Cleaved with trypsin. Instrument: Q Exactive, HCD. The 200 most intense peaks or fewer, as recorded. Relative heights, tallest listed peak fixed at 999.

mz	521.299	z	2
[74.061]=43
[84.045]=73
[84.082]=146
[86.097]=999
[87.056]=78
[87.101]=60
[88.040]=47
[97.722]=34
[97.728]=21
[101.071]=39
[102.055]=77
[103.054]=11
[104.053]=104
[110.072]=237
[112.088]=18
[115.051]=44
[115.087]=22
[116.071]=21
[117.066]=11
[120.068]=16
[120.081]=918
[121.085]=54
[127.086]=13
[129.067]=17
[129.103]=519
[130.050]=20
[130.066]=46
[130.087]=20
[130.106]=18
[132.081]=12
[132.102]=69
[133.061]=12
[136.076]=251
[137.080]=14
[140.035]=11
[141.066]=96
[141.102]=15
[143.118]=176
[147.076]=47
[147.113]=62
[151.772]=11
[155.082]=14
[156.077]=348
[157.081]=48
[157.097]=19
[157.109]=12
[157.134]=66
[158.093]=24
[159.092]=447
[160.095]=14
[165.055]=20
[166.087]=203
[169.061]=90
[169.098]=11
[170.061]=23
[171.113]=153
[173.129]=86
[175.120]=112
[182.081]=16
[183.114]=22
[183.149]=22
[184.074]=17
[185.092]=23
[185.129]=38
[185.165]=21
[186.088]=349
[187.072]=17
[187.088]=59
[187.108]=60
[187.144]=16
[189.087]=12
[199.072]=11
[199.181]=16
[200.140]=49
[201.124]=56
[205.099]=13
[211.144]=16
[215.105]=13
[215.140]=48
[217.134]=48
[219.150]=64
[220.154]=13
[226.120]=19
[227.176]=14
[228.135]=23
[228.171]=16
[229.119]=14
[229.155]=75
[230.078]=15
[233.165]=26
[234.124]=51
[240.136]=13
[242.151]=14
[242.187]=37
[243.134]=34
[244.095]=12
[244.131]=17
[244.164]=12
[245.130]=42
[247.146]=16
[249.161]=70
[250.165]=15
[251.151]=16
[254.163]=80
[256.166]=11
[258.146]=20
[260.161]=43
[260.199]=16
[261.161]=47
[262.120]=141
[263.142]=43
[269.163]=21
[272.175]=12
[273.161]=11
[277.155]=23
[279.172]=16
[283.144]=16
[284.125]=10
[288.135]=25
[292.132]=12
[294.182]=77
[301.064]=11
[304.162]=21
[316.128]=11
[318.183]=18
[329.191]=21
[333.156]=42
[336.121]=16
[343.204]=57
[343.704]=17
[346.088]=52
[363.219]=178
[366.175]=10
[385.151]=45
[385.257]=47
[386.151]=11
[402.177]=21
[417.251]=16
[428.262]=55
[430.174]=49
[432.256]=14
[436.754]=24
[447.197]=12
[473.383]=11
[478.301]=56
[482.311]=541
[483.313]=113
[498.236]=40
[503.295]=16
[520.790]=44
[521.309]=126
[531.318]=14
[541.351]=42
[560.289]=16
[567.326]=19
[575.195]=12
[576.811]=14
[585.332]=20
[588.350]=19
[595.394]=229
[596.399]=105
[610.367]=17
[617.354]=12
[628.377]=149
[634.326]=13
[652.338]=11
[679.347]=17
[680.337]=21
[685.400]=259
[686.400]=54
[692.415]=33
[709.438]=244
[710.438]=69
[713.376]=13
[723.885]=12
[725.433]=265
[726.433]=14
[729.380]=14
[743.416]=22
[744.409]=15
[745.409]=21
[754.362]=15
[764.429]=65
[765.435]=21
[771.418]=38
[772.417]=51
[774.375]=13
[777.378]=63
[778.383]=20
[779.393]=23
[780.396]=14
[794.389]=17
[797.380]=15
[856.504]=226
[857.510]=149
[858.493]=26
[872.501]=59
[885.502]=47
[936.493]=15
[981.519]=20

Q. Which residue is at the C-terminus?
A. It is leucine or isoleucine (L/I).

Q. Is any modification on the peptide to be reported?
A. None.

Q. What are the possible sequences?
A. ANFNLPRPI (99%)

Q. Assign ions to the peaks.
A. 86.10 [immonium L/I] | 120.08 [immonium F] | 482.31 [y4] | 186.09 [b2] | 709.44 [y6] | 595.39 [y5] | 856.50 [y7] | 857.51 [y7 13C] | 483.31 [y4 13C] | 596.40 [y5 13C] | 169.06 [b2-NH3] | 87.06 [immonium N] | 229.16 [y2] | 710.44 [y6 13C] | 132.10 [y1] | 87.10 [immonium L/I 13C] | 121.09 [immonium F 13C] | 430.17 [b4-NH3] | 385.26 [y3] | 333.16 [b3] | 692.42 [y6-NH3] | 158.09 [a2] | 112.09 [immonium R-NH3] | 211.14 [y2-H2O] | 560.29 [b5] | 447.20 [b4] | 316.13 [b3-NH3]

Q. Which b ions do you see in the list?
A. b2, b3, b4 and b5.

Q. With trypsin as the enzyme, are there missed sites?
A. Missed cleavages: none.